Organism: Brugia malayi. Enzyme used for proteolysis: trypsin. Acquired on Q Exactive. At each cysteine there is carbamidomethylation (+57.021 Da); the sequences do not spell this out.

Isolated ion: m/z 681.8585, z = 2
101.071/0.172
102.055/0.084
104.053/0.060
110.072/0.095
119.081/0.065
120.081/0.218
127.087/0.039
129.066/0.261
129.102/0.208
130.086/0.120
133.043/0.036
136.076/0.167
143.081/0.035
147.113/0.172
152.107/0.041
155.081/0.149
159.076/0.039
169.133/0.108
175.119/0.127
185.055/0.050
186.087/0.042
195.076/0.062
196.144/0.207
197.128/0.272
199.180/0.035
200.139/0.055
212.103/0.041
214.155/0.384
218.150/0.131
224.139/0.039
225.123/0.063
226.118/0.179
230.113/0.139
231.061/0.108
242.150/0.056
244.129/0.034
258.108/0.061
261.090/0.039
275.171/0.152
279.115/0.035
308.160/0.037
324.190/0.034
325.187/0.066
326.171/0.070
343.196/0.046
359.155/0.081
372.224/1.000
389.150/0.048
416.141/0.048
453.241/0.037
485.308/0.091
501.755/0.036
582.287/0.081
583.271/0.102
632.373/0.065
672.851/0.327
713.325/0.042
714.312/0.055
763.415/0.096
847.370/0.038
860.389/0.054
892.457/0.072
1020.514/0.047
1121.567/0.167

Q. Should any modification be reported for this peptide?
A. No, there is none to report.

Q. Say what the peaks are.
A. y4 (372.224), a2 (214.155), prec-18(2+) (672.851), internal-GA (129.066), immonium F (120.081), y1-18 (129.102), internal-PGA (226.118), a1 (101.071), y1 (147.113), y10 (1121.567), y3 (275.171), internal-PG (155.081), internal-TQ (230.113), y2 (218.150), y1-17 (130.086), b5-17 (583.271), y7 (763.415), y5 (485.308), immonium E (102.055), b5-18 (582.287), internal-TQE (359.155), y8 (892.457), b3-17 (326.171), b3-18 (325.187), y6 (632.373), b2-17 (225.123), internal-QE (258.108), immonium M (104.053), b2 (242.150), b6-17 (714.312), y2-18 (200.139), b7-18 (860.389), internal-QEM (389.150), y9 (1020.514), b3 (343.196), b6-18 (713.325), internal-TQ-18 (212.103), internal-EM (261.090), b2-18 (224.139), internal-PG-28 (127.087), b4-18 (453.241), y9-18(2+) (501.755), internal-MF (279.115)

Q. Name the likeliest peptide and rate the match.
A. QITQEMFIPGAK
Reliability: 0.99

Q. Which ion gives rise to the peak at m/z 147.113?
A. The m/z 147.113 peak is y1, meaning the last residue (K), charge 1+.

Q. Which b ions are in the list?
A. b2 and b3.